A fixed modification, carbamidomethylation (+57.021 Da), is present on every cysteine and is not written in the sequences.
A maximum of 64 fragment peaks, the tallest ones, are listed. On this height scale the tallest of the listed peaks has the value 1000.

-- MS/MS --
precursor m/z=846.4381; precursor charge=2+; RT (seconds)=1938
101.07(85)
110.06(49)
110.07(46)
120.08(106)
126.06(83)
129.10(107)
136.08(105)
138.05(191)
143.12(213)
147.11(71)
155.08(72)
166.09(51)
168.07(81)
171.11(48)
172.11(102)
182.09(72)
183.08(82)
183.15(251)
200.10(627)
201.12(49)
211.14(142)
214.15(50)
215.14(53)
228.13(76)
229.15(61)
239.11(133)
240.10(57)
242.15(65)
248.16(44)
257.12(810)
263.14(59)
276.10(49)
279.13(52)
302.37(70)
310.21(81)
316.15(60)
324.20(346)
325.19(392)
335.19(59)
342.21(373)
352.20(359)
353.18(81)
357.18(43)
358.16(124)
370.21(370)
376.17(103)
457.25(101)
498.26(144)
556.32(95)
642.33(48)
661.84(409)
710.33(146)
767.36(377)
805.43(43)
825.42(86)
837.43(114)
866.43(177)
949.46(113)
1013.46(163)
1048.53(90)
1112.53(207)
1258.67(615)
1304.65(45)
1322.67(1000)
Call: QAGIPIVM(ox)VGPDYSTK
Match confidence: firm, 99%
Other possibilities: none
Theoretical neutral mass: 1690.8600 Da; Precursor mass error: +1.0 ppm; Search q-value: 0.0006; Neutral mass: 1690.862 Da
Peaks accounted for:
ion	m/z
y1	147.11
y2	248.16
y3	335.19
y4	498.26
y6	710.33
y7	767.36
y8	866.43
y9	1013.46
y10	1112.53
y12	1322.67
y12++	661.84
b2	200.10
b3	257.12
b4	370.21
y1-H2O	129.10
y9-CH4SO	949.46
y10-CH4SO	1048.53
y12-CH4SO	1258.67
y12-H2O	1304.65
b2-H2O	182.09
b2-NH3	183.08
b3-H2O	239.11
b3-NH3	240.10
b4-H2O	352.20
b4-NH3	353.18
a1	101.07
a2	172.11
a4	342.21
parent-H2O++	837.43
internal-GI-CO	143.12
internal-GP	155.08
internal-GI	171.11
internal-IP-CO	183.15
internal-IP	211.14
internal-AGI	242.15
internal-PIV	310.21
internal-PIVM(ox)	457.25
internal-PIVM(ox)V	556.32
Imm-Y	136.08

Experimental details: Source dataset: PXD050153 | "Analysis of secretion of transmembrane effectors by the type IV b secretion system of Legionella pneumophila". Sample source (organism): Legionella pneumophila. Proteins were cut into peptides with trypsin. Acquisition: HCD on Q Exactive.